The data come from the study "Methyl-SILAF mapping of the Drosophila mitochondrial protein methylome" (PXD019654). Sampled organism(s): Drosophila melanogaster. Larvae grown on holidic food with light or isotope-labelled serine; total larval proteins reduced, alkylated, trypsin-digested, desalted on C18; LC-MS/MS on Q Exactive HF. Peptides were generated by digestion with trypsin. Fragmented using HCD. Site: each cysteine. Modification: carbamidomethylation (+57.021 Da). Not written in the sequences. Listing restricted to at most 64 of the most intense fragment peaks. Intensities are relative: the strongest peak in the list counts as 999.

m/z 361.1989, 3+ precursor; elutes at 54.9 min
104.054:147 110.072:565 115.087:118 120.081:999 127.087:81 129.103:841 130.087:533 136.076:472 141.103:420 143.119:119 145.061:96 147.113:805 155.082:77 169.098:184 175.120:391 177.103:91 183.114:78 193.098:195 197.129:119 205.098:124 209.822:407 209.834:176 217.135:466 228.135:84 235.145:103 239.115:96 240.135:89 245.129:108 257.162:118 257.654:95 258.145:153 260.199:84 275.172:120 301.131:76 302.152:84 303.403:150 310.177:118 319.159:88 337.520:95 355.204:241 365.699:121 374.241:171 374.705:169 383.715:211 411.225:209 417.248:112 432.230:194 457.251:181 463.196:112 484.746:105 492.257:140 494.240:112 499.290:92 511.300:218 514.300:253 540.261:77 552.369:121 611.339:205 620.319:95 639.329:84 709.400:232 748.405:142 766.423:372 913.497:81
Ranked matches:
  APFGPTHVQK (99%)
Mass error: +3.0 ppm | Explained intensity: 59% | Order taken from the database: P5-T6
What each peak is: 120.08: imm(F) | 129.10: y1-H2O | 147.11: y1 | 110.07: imm(H) | 130.09: y1-NH3 | 217.14: internal PF-CO | 141.10: a2 | 766.42: y7 | 355.20: y6²⁺ | 709.40: y6 | 511.30: y4 | 383.72: y7²⁺ | 169.10: b2 | 457.25: y8²⁺ | 374.24: y3 | 258.15: y2-NH3 | 205.10: internal FG | 275.17: y2 | 257.16: y2-H2O | 245.13: internal PF | 239.12: internal TH | 337.52: y9³⁺ | 177.10: internal FG-CO | 302.15: internal PFG | 228.14: internal VQ | 127.09: internal GP-CO | 913.50: y8 | 155.08: internal GP